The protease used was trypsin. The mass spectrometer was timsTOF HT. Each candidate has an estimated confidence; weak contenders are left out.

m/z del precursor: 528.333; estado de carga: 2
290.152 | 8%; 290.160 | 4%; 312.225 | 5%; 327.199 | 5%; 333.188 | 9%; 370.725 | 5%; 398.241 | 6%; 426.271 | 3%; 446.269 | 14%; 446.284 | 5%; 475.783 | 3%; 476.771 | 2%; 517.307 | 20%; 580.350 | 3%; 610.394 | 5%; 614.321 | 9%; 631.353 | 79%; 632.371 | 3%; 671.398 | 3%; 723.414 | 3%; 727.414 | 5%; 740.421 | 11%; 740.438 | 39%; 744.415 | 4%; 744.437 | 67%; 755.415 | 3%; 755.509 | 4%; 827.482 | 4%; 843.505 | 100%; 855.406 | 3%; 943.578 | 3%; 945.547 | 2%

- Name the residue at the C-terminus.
  It is arginine (R).

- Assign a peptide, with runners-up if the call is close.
  LVVLNAISAR (99%)

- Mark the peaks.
  843.505 y8, 631.353 y6, 744.437 y7, 517.307 y5, 446.269 y4, 333.188 y3, 614.321 y6-NH3, 398.241 internal-VLNA, 312.225 b3, 727.414 y7-NH3, 610.394 b6, 426.271 internal-VVLN